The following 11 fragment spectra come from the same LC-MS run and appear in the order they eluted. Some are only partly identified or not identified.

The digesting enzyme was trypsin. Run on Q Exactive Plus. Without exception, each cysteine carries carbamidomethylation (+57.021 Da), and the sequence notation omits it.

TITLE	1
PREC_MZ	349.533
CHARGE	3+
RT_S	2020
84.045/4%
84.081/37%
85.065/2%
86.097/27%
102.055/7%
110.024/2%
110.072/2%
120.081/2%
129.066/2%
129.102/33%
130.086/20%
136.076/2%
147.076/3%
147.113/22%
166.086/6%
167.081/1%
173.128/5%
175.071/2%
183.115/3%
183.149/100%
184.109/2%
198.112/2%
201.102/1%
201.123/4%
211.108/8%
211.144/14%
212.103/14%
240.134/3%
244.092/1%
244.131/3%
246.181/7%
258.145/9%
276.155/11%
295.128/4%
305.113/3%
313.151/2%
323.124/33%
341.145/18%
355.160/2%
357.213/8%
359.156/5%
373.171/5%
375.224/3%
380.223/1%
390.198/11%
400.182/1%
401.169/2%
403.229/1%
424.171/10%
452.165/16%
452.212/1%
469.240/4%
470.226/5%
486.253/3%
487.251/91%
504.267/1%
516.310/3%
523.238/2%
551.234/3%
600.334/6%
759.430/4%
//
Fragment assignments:
84.08: imm(K-NH3)
86.10: imm(L/I)
129.10: y1-H2O+
130.09: y1-NH3+
147.08: a2+
147.11: y1+
175.07: b2+
201.12: y2-NH3+
380.22: y7++
403.23: y4+
516.31: y5+
759.43: y7+
Best candidate: SSIDKLNAAK (leaning, 80%)

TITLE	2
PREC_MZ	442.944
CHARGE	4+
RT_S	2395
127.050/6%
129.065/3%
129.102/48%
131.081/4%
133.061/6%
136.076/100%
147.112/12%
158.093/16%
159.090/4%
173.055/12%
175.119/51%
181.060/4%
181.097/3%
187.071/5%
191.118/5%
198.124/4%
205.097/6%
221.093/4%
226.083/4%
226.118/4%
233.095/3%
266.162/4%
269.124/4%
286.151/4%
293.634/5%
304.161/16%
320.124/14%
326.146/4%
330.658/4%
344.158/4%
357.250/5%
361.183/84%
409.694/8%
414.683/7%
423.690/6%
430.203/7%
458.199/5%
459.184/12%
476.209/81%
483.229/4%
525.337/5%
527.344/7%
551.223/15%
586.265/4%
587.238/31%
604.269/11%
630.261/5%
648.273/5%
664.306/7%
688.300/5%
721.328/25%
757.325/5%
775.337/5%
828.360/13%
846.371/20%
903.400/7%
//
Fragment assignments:
136.08: imm(Y)
158.09: y1-NH3+
173.06: internal DG
175.12: y1+
181.10: y3++
187.07: internal GE
205.10: internal FG
266.16: b2+
286.15: y2-H2O+
293.63: y5-H2O++
304.16: y2+
320.12: internal FGD
344.16: y3-NH3+
361.18: y3+
414.68: b8-H2O++
423.69: b8++
458.20: y4-H2O+
459.18: y4-NH3+
476.21: y4+
587.24: y5-NH3+
604.27: y5+
688.30: b6+
757.33: b7-H2O+
775.34: b7+
828.36: b8-H2O+
846.37: b8+
Best candidate: HKDGSYSAFGDQN(deam)GER (leaning, 80%)

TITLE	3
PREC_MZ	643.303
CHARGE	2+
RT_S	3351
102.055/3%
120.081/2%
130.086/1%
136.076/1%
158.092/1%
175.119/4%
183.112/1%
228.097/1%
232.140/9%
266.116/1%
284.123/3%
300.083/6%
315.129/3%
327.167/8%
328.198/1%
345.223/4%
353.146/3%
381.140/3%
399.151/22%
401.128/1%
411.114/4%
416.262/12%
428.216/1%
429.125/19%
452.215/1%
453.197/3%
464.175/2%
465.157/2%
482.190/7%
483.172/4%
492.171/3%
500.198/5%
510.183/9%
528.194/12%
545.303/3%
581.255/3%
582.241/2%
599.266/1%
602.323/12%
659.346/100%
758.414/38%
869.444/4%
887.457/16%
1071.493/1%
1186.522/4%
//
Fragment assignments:
102.06: imm(E)
158.09: y1-NH3+
175.12: y1+
232.14: y2+
266.12: b3-H2O+
284.12: b3+
300.08: internal N(-nh3)SD
315.13: internal GGEA
328.20: y3-NH3+
345.22: y3+
381.14: b4-H2O+
399.15: b4+
416.26: y4+
429.13: internal N(-nh3)SDE
500.20: a5+
510.18: b5-H2O+
528.19: b5+
545.30: y5+
602.32: y6+
659.35: y7+
758.41: y8+
869.44: y9-H2O+
887.46: y9+
1186.52: y12+
Best candidate: VN(-nh3)SDEVGGEALGR (leaning, 75%)

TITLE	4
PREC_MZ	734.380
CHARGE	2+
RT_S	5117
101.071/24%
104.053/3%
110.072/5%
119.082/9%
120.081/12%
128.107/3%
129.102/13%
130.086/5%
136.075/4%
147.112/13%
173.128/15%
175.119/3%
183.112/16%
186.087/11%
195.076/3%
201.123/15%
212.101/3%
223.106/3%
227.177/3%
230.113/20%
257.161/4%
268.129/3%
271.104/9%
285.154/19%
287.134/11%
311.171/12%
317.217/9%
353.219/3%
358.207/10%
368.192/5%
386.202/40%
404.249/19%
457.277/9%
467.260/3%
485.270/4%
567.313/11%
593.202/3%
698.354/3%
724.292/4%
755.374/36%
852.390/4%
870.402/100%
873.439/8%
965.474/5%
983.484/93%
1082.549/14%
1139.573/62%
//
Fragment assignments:
101.07: imm(Q)
104.05: imm(M)
129.10: y1-H2O+
130.09: y1-NH3+
136.08: imm(Y)
147.11: y1+
173.13: a2+
183.11: b2-H2O+
186.09: internal QG
201.12: b2+
212.10: internal TQ-H2O
230.11: internal TQ
285.15: internal QGV
287.13: internal TQG
311.17: b3-H2O+
317.22: y3+
358.21: a4+
368.19: b4-H2O+
386.20: b4+
404.25: y4+
457.28: a5+
467.26: b5-H2O+
485.27: b5+
567.31: y5+
698.35: y6+
755.37: y7+
852.39: y8-H2O+
870.40: y8+
965.47: y9-H2O+
983.48: y9+
1082.55: y10+
1139.57: y11+
Best candidate: VTQGVIN(deam)GMYSGIK (confident, 99%)

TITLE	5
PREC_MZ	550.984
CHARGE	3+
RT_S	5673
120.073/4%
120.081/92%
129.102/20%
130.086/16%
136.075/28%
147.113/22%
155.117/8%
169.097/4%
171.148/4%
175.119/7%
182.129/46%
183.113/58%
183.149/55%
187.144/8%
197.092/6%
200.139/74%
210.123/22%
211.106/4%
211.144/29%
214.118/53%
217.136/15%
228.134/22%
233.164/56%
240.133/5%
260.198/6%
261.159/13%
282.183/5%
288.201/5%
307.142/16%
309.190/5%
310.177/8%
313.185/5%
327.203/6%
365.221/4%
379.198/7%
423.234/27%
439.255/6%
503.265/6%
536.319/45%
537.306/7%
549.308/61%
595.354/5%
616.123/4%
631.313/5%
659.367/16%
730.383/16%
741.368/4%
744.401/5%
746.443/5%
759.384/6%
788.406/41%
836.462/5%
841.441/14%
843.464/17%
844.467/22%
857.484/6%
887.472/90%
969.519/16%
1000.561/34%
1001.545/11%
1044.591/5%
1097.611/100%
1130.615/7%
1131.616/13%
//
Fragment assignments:
129.10: y1-H2O+
130.09: y1-NH3+
147.11: y1+
183.15: internal LP-CO
200.14: a2+
210.12: b2-H2O+
211.11: b2-NH3+
211.14: internal LP
214.12: internal VN
228.13: b2+
307.14: y2+
309.19: b3-H2O+
310.18: b3-NH3+
313.19: internal VVN
327.20: b3+
423.23: b4-H2O+
439.26: internal PIVE
503.27: y4+
536.32: b5-H2O+
537.31: b5-NH3+
549.31: y9++
595.35: internal PIVER
659.37: y5+
744.40: b13-NH3++
746.44: b7-H2O+
788.41: y6+
887.47: y7+
1000.56: y8+
1097.61: y9+
Best candidate: QVVNLPIVERPVCK (fairly confident, 85%) / QVVNLPLVERPVCK (doubtful, 15%)

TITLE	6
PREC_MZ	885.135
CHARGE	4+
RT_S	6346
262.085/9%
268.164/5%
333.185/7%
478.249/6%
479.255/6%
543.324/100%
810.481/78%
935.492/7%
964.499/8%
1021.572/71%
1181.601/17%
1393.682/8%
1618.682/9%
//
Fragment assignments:
262.09: b2+
268.16: internal PGI
333.19: y3+
479.26: internal PNPGI
543.32: y5+
810.48: y8+
1021.57: y10+
1181.60: y11+
1618.68: b14+
Best candidate: TCQEN(deam)GRWDGQTAICDDGAGYCPNPGIPIGTR (tentative, 55%)

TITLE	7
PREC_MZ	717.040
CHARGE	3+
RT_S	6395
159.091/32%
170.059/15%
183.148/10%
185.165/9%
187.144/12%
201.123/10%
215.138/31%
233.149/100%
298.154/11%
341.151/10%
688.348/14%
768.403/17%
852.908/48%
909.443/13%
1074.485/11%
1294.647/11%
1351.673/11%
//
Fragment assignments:
201.12: internal VT
215.14: y2-H2O+
233.15: y2+
768.40: b7+
852.91: b16++
909.44: b17++
1294.65: b12+
1351.67: b13+
Best candidate: LGYSPLHQAAQQGHTDIVTL (fairly confident, 90%)

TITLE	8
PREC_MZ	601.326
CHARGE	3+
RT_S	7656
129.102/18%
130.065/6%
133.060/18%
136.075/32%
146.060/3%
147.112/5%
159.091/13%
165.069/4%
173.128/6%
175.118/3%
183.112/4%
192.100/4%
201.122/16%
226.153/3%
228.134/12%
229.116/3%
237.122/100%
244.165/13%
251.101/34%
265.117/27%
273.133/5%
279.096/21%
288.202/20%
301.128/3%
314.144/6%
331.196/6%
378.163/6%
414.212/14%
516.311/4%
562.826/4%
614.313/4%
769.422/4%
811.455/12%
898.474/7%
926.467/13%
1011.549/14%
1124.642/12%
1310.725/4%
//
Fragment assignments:
129.10: y1-H2O+
136.08: imm(Y)
147.11: y1+
159.09: imm(W)
226.15: y2-H2O+
228.13: internal LN
237.12: a2+
244.17: y2+
265.12: b2+
273.13: internal NW-CO
301.13: internal NW
331.20: y3+
414.21: internal LNW
562.83: y10++
614.31: y6+
769.42: y13++
898.47: y8+
1011.55: y9+
1124.64: y10+
1310.73: y11+
Best candidate: TYLNWLLQRPGQ(deam)SPK (fairly confident, 95%)

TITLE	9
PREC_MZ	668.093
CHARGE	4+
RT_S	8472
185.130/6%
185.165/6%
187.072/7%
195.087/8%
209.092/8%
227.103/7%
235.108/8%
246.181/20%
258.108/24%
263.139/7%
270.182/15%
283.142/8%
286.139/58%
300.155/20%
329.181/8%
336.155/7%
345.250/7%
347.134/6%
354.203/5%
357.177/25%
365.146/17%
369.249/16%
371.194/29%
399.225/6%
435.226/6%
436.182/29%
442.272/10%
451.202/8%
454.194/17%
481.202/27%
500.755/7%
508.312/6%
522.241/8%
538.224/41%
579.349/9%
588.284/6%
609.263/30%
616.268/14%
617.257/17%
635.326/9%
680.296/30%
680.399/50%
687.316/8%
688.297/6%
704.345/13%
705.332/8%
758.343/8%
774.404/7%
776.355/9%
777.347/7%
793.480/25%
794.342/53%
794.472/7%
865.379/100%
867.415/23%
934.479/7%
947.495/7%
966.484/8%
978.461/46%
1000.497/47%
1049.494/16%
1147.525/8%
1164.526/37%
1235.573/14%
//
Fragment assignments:
209.09: b2-NH3+
246.18: y2+
345.25: y3+
454.19: b5-NH3+
508.31: y4+
579.35: y5+
616.27: b6-H2O+
617.26: b6-NH3+
680.40: y6+
688.30: b7-NH3+
758.34: b8-H2O+
776.36: b8+
793.48: y7+
Best candidate: QPSSAYAAFNNRPPSTWLTAYVVK with an M+1 precursor (tentative, 50%) / QPSSAYAAFNN(deam)RPPSTWLTAYVVK (doubtful, 20%) / QPSSAYAAFN(deam)NRPPSTWLTAYVVK (doubtful, 20%)

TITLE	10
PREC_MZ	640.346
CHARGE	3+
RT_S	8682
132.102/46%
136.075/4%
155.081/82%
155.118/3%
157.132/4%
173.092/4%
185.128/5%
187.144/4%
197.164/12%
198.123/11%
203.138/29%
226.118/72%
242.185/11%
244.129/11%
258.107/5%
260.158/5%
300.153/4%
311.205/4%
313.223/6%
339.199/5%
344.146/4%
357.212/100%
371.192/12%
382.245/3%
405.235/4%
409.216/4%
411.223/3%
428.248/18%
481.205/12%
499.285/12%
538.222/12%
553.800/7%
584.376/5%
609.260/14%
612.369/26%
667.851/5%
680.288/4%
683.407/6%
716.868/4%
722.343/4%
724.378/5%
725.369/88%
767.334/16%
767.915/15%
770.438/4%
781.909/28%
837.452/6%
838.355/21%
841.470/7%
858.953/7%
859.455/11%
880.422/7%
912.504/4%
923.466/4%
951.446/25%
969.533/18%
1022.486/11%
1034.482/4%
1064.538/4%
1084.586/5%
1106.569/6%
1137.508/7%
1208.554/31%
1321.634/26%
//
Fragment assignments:
132.10: y1+
155.08: internal PG
185.13: y2-H2O+
203.14: y2+
226.12: internal PGA
242.19: b2+
258.11: internal ADA
260.16: y3+
300.15: internal IAD
313.22: b3+
339.20: y4-H2O+
344.15: internal LDD
357.21: y4+
371.19: internal IADA
411.22: b4-NH3+
428.25: b4+
481.21: internal HLDD
499.29: b5+
553.80: b12++
584.38: a6+
612.37: b6+
667.85: b14++
683.41: b7+
725.37: b15++
770.44: b8+
781.91: b16++
841.47: b9+
858.95: b18++
859.46: b18++ 13C
912.50: b10+
969.53: b11+
Best candidate: KIADALASAAGHLDDLPGAL (confident, 99%)

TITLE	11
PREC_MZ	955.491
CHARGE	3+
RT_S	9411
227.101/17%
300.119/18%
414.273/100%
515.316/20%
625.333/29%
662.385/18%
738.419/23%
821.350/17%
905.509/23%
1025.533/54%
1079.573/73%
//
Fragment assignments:
414.27: y4+
515.32: y5+
662.39: y6+
821.35: b7+
905.51: y9+
1079.57: y11+
Best candidate: MDNAFELPTGAGLQLQVSSSGVFTPGIK (tentative, 60%)